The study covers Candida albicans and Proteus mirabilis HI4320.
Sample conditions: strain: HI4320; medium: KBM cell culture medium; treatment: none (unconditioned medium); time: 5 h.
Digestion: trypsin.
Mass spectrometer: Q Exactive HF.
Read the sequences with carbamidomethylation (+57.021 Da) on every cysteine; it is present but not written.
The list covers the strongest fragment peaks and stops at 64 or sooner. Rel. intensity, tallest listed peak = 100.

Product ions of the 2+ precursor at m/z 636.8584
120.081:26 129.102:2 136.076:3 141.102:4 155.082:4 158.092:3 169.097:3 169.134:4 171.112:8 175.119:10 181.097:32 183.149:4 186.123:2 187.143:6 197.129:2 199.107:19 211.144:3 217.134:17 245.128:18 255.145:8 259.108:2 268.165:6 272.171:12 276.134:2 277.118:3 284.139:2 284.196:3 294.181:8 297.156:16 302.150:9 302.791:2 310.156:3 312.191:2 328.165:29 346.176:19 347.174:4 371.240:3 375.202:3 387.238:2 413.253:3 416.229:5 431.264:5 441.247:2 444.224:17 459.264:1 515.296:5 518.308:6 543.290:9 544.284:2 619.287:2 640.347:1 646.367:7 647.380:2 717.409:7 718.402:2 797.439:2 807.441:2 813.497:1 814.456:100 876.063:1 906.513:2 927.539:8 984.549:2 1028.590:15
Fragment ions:
mz,ion
120.081,F immonium
141.102,int(PA-CO)
158.092,y1-NH3
169.097,int(PA)
169.134,int(VP-CO)
171.112,int(PT-CO)
175.119,y1
181.097,int(PT-H2O)
183.149,int(IP-CO)
197.129,int(VP)
199.107,int(PT)
211.144,int(IP)
217.134,a2
245.128,b2
255.145,y2-NH3
272.171,y2
276.134,int(QF)
294.181,int(PTI-H2O)
297.156,int(PAQ)
312.191,int(PTI)
328.165,b3-H2O
346.176,b3
371.240,y3
375.202,int(QFV)
431.264,a4
441.247,b4-H2O
444.224,int(PAQF)
459.264,b4
518.308,y4
543.290,int(PAQFV)
640.347,int(PAQFVP)
646.367,y5
717.409,y6
814.456,y7
927.539,y8
1028.590,y9
Best candidate: FPTIPAQFVPR (prob. 0.99)
Mass error: -0.3 ppm | Backbone bonds with an ion: 9 of 10 | Protein's organism: Proteus mirabilis | Measured neutral mass: 1271.702 Da | Order not shown by the fragments: F1-P2